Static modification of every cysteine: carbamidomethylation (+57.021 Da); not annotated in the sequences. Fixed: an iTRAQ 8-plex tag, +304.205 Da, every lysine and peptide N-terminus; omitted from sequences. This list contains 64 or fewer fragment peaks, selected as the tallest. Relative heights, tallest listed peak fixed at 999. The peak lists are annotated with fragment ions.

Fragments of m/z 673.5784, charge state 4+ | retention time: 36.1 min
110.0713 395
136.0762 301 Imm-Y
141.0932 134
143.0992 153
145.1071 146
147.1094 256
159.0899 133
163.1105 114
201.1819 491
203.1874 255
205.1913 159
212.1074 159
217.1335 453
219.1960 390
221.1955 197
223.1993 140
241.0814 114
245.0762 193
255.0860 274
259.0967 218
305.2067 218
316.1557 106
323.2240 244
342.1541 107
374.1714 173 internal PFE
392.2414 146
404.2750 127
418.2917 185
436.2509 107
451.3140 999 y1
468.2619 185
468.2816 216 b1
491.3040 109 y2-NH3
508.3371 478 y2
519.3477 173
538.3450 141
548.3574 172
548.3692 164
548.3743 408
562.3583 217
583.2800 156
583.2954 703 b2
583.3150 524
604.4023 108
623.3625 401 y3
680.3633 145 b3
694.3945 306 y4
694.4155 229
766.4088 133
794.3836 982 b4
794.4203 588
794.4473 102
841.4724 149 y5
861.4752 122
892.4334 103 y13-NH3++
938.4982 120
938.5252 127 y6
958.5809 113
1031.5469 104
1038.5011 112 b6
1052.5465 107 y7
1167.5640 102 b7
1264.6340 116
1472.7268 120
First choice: YDPNPFEEDEVNPFADGK
Match confidence: 0.99
Theoretical neutral mass: 2690.2962 Da
Error: -4.3 ppm
Share of listed intensity explained: 36%
Backbone bonds with an ion: 13 of 17
Organism: Arachis hypogaea
Precursor neutral mass: 2690.284 Da

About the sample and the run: Source organism: Arachis hypogaea. Recorded for this sample: run type: fraction series; material: shell; extract: high-pH reversed-phase peptide fraction; itraq channels: mixed treatment conditions. The protease here was trypsin. Analysis was carried out on TripleTOF 5600.